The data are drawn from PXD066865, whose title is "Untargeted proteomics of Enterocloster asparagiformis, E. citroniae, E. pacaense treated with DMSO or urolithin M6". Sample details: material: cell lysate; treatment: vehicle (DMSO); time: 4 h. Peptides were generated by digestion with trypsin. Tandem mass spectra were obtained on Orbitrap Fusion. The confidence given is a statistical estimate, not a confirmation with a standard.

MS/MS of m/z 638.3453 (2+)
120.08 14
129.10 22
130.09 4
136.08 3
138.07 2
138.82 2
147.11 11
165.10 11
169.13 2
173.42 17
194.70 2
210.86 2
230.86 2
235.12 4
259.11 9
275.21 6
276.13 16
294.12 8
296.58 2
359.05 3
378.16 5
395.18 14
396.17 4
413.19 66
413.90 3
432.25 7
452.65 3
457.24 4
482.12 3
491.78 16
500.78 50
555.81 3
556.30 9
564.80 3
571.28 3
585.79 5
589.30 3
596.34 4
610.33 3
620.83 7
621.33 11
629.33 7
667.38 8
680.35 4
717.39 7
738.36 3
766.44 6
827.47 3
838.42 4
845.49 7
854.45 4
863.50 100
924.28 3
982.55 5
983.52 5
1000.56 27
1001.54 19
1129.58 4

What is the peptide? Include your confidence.
1) FQHPVAGTYKK - confident

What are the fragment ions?
mz,ion
863.50,y8
413.19,b3
500.78,y9(2+)
1000.56,y9
129.10,y1-H2O
491.78,y9-H2O(2+)
276.13,b2
120.08,immonium F
395.18,b3-H2O
147.11,y1
556.30,y10-NH3(2+)
259.11,b2-NH3
667.38,y6
629.33,p-H2O(2+)
845.49,y8-H2O
432.25,y8(2+)
766.44,y7
275.21,y2
982.55,y9-H2O
983.52,y9-NH3
396.17,b3-NH3
130.09,y1-NH3
838.42,b8
1129.58,b10
680.35,b6
235.12,internal HP
596.34,y5
136.08,immonium Y
555.81,y10-H2O(2+)
589.30,internal PVAGTY

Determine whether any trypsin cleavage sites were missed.
Yes, 1; the enzyme did not cut after K10.

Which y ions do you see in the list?
y1, y2, y5, y6, y7, y8 and y9.

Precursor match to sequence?
The error is -0.9 ppm, given a calculated m/z of 638.3459.